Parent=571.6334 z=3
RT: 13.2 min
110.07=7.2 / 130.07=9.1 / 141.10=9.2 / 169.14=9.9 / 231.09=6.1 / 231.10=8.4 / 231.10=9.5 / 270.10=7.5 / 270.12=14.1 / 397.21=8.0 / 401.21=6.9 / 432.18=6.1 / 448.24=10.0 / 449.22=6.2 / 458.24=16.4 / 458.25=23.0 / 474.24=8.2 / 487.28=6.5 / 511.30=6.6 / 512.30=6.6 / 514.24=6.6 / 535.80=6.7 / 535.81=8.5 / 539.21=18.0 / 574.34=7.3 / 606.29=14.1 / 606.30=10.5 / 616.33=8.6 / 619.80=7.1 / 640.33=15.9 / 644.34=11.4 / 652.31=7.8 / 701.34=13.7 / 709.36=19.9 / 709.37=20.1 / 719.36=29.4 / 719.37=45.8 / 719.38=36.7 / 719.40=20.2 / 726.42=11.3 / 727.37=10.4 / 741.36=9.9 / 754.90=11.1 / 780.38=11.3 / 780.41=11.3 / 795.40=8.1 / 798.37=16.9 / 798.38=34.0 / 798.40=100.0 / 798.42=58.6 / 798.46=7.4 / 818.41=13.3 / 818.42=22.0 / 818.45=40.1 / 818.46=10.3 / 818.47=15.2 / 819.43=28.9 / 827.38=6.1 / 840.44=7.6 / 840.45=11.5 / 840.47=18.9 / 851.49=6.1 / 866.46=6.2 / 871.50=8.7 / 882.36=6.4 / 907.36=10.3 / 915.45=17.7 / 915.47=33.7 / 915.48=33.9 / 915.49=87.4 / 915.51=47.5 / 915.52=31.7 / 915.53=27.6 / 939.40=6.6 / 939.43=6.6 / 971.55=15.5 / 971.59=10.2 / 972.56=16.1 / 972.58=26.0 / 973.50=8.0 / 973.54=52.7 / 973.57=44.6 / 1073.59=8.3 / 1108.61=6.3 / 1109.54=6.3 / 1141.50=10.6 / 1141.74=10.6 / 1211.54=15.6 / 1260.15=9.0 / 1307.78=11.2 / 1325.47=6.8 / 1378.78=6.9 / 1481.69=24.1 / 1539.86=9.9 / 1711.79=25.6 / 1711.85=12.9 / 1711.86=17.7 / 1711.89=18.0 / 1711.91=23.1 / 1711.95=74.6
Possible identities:
#1 KPGDLESAPVLRTSGEG (99%)
Modifications: none
Backbone bonds with an ion: 10 of 16
Protein match: Cation-independent mannose-6-phosphate receptor (IGF2R, P11717)
Protein's organism: Homo sapiens
Neutral mass: 1711.878 Da
Fragment assignments:
401.21  y8-NH3++
432.18  y5-H2O+
448.24  b9++
458.25  y9++
511.30  b5+
606.29  y6+
640.33  b6+
701.34  y7-H2O+
709.36  b7-H2O+
719.37  y7+
726.42  b14++
727.37  b7+
754.90  b15++
780.38  b8-H2O+
798.40  b8+
818.45  y8+
819.43  b16++
915.49  y9+
1073.59  y11+

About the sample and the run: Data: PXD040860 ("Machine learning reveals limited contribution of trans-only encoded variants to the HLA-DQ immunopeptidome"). The origin of the sample is Homo sapiens. Peptides analyzed as is, no protease digest. Acquisition was done on TripleTOF 5600.